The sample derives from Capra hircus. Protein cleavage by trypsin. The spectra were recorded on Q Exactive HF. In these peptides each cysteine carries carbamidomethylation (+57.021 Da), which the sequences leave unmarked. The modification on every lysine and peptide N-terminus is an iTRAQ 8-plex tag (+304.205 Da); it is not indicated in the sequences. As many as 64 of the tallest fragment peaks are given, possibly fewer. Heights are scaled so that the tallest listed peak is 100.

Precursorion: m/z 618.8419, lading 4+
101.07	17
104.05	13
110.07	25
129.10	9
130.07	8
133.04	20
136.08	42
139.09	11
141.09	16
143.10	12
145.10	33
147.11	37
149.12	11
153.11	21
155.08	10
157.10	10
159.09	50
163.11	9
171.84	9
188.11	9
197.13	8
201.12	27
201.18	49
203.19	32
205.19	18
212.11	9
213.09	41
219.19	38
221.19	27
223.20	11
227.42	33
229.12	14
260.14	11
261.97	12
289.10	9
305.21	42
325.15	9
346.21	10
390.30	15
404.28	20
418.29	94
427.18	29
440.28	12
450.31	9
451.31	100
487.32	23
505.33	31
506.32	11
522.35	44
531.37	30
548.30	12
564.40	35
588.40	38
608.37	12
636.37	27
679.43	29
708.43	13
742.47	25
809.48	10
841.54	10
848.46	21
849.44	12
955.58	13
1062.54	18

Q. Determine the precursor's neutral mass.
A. From (m/z − 1.00728) × 4 we get 2471.338 Da.

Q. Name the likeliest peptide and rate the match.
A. LLGPGVNYSGCQITWAK
Confidence in the match: 99%

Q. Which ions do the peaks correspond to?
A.
451.31  y1
418.29  b1
159.09  Imm-W
522.35  y2
136.08  Imm-Y
588.40  b3
505.33  y2-NH3
531.37  b2
742.47  b5
133.04  Imm-C(cam)
101.07  Imm-Q
390.30  a1
955.58  b7
708.43  y3
809.48  y4
346.21  y3-NH3^2
841.54  b6